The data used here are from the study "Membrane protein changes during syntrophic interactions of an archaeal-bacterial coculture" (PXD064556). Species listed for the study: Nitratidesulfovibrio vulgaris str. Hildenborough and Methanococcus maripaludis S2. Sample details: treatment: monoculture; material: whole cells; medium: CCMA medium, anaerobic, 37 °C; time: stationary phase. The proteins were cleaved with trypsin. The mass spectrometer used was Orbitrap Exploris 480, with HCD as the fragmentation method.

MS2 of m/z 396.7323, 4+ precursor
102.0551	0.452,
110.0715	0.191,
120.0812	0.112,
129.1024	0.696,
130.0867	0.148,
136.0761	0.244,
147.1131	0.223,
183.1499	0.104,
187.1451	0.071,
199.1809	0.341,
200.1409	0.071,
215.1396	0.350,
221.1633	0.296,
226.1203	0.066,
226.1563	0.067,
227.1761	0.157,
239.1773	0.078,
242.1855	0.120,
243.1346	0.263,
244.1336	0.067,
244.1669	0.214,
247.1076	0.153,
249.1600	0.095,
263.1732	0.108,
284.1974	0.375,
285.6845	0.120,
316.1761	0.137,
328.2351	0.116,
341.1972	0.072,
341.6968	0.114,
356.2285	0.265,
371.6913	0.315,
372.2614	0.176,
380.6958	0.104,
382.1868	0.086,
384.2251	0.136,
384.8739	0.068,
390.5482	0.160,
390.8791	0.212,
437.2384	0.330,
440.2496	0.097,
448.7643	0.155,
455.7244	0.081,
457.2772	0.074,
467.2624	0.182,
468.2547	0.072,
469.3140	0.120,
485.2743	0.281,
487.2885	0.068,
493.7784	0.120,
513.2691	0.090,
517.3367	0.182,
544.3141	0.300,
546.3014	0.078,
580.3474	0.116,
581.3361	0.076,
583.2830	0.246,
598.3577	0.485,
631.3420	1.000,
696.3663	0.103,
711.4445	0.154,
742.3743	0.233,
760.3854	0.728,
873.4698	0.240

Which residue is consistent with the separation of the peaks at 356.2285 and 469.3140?
The spacing of 113.0855 matches leucine or isoleucine (L/I), whose residue mass is 113.0841.

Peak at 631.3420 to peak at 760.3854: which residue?
The spacing comes out at 129.0434. That corresponds to glutamate (E), residue mass 129.0426.

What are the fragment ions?
ion	m/z
y1 +K	147.1131
y2 +P	244.1669
y3 +K	372.2614
y4 +D	487.2885
y5 +G	544.3141
y6 +S	631.3420
y6²⁺	316.1761
y7 +E	760.3854
y7²⁺	380.6958
y8 +L	873.4698
y8²⁺	437.2384
y9²⁺ +I	493.7784
b2 +IK	242.1855
b3 +N	356.2285
b4 +I	469.3140
b5 +E	598.3577
b6 +I	711.4445
y1-H2O	129.1024
y1-NH3	130.0867
y7-H2O	742.3743
y7-H2O²⁺	371.6913
b4-H2O²⁺	226.1563
b5-H2O	580.3474
b5-NH3	581.3361
a3	328.2351
int. IL-CO	199.1809
int. IE-CO	215.1396
int. IL	227.1761
int. IE	243.1346
int. KNIE	485.2743
immonium E	102.0551

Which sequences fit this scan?
IKNIEILESGDKPK, probability 0.99

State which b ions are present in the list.
b2, b3, b4, b5 and b6.

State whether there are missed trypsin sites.
The enzyme failed to cut after K2, giving a count of 1.

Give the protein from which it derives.
Glutamyl-tRNA(Gln) amidotransferase subunit D (gatD, P61400, Methanococcus maripaludis), residues 46 to 59.